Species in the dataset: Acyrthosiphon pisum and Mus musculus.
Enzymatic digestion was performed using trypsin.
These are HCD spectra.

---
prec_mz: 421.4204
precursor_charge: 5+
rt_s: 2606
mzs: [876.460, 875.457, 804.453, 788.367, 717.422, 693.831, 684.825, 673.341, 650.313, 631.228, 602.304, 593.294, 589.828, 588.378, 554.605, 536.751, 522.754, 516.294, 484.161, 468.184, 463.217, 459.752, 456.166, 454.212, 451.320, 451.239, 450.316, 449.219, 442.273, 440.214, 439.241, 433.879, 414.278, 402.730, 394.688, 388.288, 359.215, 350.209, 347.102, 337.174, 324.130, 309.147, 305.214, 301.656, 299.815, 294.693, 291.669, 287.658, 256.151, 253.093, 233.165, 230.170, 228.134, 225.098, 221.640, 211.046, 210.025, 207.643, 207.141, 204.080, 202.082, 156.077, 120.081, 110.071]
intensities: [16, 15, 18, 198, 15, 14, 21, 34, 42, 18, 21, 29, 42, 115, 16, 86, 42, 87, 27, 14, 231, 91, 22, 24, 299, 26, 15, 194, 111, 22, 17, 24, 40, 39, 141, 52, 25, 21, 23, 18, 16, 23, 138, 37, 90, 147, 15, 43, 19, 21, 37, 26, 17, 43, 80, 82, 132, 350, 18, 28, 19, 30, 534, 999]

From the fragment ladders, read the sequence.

The precursor sits at m/z 421.4204 with charge 5+, so the neutral mass is 2102.066 Da.

y-ion series, C-terminus onward, starting at 19.018 (water plus a proton):
y1 451.320: +432.302 = K(+304.21)
y2 588.378: +137.058 = H
y3 717.422: +129.044 = E
y4 804.453: +87.031 = S
Mass difference, last y ion to MH+: 1298.62 = a gap that this step does not resolve

b series, N-terminal end first, starting from the mass of a proton (1.007):
b1 442.273: +441.266 = H with the terminal +304.21
b2 602.304: +160.031 = C(+57.02)
b3 673.341: +71.037 = A
b4 788.367: +115.026 = D

The complement of y 804.453 lies 511.26 from b 788.367: a gap that this step does not resolve

The steps fix (+304.21)-HC(+57.02)AD<511.26>SEHK(+304.21), where a mass stands for residues that they leave open.

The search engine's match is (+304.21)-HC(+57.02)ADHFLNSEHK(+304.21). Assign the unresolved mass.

HFLN accounts for the 511.26 gap (calc. 511.254).
Its calculated mass is 2102.061 Da, and the precursor gives 2102.066.

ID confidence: 99%
Fragment assignments: imm. H (110.071), imm. F (120.081), y1 (451.320), b5(2+) (463.217), b4 (788.367), y2(2+) (294.693), b4(2+) (394.688), tag ion (305.214), y2 (588.378), b1 (442.273), y5(2+) (459.752), y6(2+) (516.294), b6(2+) (536.751), b1(2+) (221.640), internal-DH-CO (225.098), b8(2+) (650.313), y7(2+) (589.828), a1 (414.278), y4(2+) (402.730), b2(2+) (301.656), b3 (673.341), b7(2+) (593.294), internal-C(+57.02)ADH (484.161), y5-NH3(2+) (451.239), y3(2+) (359.215), b8(3+) (433.879), b5-H2O(2+) (454.212), b5(3+) (309.147), internal-C(+57.02)AD (347.102), y3-H2O(2+) (350.209), internal-DH (253.093), b2 (602.304), b9-H2O(2+) (684.825), internal-NS (202.082), y4 (804.453), b3(2+) (337.174), internal-LN (228.134), y8(3+) (439.241), internal-ADH (324.130), y11(3+) (554.605), y3 (717.422), b9(2+) (693.831), internal-NSEH (468.184)